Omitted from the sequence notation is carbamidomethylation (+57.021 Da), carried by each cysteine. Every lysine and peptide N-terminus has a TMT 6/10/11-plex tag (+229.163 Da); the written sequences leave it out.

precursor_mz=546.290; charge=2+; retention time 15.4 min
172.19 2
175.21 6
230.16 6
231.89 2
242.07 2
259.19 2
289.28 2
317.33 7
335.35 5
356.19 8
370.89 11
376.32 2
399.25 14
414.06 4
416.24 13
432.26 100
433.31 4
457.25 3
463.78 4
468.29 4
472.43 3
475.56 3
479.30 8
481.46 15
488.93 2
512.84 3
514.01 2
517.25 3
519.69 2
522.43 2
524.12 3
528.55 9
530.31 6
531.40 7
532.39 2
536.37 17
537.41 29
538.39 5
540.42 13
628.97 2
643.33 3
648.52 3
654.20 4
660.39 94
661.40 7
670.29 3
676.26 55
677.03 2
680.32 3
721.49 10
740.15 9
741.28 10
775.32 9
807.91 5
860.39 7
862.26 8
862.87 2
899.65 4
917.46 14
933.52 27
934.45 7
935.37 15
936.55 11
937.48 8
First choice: SDIMPSGR (probable, 90%)
Molecular formula: C42[13C]4H79N12[15N]O15S
Bonds covered: 5 of 7
Precursor neutral mass: 1090.565 Da
Order taken from the database: I3-M4, P5-S6
Annotation:
172.19 2 ?
175.21 6 y1
230.16 6 ?
231.89 2 ?
242.07 2 ?
259.19 2 ?
289.28 2 a1
317.33 7 b1
335.35 5 ?
356.19 8 ?
370.89 11 ?
376.32 2 ?
399.25 14 y4-NH3
414.06 4 ?
416.24 13 y4
432.26 100 b2
433.31 4 b2 iso1
457.25 3 ?
463.78 4 ?
468.29 4 ?
472.43 3 ?
475.56 3 ?
479.30 8 ?
481.46 15 ?
488.93 2 ?
512.84 3 ?
514.01 2 ?
517.25 3 a3
519.69 2 ?
522.43 2 ?
524.12 3 ?
528.55 9 ?
530.31 6 y5-NH3
531.40 7 ?
532.39 2 ?
536.37 17 ?
537.41 29 parent-H2O++
538.39 5 ?
540.42 13 ?
628.97 2 ?
643.33 3 y6-NH3
648.52 3 ?
654.20 4 ?
660.39 94 y6
661.40 7 y6 iso1
670.29 3 ?
676.26 55 b4
677.03 2 ?
680.32 3 ?
721.49 10 ?
740.15 9 ?
741.28 10 ?
775.32 9 y7
807.91 5 ?
860.39 7 b6
862.26 8 ?
862.87 2 ?
899.65 4 ?
917.46 14 b7
933.52 27 ?
934.45 7 ?
935.37 15 ?
936.55 11 ?
937.48 8 ?

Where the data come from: Species in the dataset: Homo sapiens and Mus musculus. The study asks how the CTLH (GID) ubiquitin ligase complex, directed by YPEL5, eliminates RNA-regulatory proteins during late erythropoiesis. These runs are the 12 basic reversed-phase fractions of one TMT-multiplexed proteomics experiment on sorted blood reticulocytes, apparently comparing mice deficient in UBE2H or MAEA (CTLH pathway components) with controls. Experimental condition: material: sorted blood reticulocytes; method: TMT multiplexed, SPS-MS3 with FAIMS; fraction: BPRP fraction 12. Cleaved with trypsin. Fragmentation by CID. The fragment scans are low resolution (about ±0.5 m/z).